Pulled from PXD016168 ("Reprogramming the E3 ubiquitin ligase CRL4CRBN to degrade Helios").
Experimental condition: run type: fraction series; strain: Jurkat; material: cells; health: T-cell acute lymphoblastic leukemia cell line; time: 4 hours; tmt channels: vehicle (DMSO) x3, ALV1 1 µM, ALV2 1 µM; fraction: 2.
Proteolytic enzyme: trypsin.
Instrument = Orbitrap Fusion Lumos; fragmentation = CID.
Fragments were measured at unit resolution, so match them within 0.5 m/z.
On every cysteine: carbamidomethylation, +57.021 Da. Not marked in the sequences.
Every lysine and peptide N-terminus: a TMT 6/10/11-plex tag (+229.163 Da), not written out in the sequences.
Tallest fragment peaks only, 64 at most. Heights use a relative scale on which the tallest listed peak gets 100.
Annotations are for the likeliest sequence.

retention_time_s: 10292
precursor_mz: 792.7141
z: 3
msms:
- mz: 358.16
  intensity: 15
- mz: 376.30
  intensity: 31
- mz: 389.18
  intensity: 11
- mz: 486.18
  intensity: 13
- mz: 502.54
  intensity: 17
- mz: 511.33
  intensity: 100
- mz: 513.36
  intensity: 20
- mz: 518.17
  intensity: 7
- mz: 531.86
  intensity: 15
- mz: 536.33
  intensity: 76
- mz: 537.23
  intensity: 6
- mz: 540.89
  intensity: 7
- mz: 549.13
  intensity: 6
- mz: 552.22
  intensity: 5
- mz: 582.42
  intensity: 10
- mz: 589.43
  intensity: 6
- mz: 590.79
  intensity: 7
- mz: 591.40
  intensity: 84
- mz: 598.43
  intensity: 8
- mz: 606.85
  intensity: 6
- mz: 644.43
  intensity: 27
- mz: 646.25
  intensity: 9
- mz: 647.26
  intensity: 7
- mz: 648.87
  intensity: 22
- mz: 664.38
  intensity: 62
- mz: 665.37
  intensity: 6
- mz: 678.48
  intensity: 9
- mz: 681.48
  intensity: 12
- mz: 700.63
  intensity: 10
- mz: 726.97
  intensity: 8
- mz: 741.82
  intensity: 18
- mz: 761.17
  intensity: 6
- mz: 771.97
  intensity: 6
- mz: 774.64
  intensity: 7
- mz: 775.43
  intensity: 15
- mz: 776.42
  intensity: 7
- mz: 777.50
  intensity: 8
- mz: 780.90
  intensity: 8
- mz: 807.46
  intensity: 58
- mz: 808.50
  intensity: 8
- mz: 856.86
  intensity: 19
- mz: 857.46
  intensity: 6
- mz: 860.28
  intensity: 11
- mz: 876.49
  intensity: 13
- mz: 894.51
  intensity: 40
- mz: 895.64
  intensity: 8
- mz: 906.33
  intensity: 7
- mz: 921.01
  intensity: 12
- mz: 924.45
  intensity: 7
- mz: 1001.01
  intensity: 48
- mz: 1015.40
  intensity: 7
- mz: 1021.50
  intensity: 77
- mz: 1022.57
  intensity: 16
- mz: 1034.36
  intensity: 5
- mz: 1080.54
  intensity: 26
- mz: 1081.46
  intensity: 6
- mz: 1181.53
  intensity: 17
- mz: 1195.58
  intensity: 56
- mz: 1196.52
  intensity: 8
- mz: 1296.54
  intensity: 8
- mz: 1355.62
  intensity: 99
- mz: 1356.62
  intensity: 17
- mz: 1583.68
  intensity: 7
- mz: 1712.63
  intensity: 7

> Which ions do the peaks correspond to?
| m/z | ion |
|---|---|
| 376.30 | y1 |
| 536.33 | y2 |
| 664.38 | y3 |
| 924.45 | y5 |
| 1021.50 | y6 |
| 511.33 | y6++ |
| 1181.53 | y7 |
| 591.40 | y7++ |
| 1296.54 | y8 |
| 648.87 | y8++ |
| 741.82 | y9++ |
| 513.36 | b3 |
| 644.43 | b4 |
| 807.46 | b5 |
| 894.51 | b6 |
| 1080.54 | b7 |
| 540.89 | b7++ |
| 1195.58 | b8 |
| 598.43 | b8++ |
| 1355.62 | b9 |
| 678.48 | b9++ |
| 726.97 | b10++ |
| 1583.68 | b11 |
| 1712.63 | b12 |
| 856.86 | b12++ |
| 921.01 | b13++ |
| 1001.01 | b14++ |
| 775.43 | y4-H2O |
| 582.42 | y7-H2O++ |
| 876.49 | b6-H2O |
| 531.86 | b7-H2O++ |
| 589.43 | b8-H2O++ |
| 537.23 | y2 M+1 |
| 665.37 | y3 M+1 |
| 808.50 | b5 M+1 |
| 895.64 | b6 M+1 |
| 1022.57 | y6 M+1 |
| 1081.46 | b7 M+1 |
| 1196.52 | b8 M+1 |
| 1356.62 | b9 M+1 |

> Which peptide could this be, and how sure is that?
- GLIMYSWDCPMEQCK (high, 99%)

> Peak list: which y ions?
y1, y2, y3, y5, y6, y7, y8 and y9.

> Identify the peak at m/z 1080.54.
m/z 1080.54 represents b7, namely the first 7 residues (GLIMYSW), charge 1+.